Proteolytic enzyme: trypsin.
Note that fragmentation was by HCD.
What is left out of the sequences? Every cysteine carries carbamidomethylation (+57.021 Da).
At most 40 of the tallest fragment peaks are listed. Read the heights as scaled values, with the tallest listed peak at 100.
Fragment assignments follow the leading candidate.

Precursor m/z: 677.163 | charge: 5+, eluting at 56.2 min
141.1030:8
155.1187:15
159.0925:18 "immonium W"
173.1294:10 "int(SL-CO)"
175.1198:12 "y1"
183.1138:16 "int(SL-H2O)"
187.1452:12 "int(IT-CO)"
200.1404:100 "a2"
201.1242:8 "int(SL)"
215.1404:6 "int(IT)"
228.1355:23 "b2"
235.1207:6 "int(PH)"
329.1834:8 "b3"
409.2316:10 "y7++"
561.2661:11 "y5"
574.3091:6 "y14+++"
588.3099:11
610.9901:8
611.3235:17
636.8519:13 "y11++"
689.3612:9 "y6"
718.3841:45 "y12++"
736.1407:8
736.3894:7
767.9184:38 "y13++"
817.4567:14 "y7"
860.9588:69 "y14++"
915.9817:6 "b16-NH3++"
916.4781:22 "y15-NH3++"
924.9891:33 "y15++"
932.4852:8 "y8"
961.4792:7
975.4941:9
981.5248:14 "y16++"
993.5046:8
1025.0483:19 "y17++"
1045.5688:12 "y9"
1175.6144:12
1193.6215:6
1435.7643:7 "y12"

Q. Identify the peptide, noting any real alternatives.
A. {"NITLPHLESQSLSIQWVYNILDKKAEADR": "firm, 99%"}

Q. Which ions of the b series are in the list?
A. b2 and b3.

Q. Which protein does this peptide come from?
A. m7GpppX diphosphatase (DCPS, Q96C86), residues 160 to 188.

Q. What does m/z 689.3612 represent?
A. Assignment for m/z 689.3612: y6, i.e. the last 6 residues (KAEADR), charge 1+.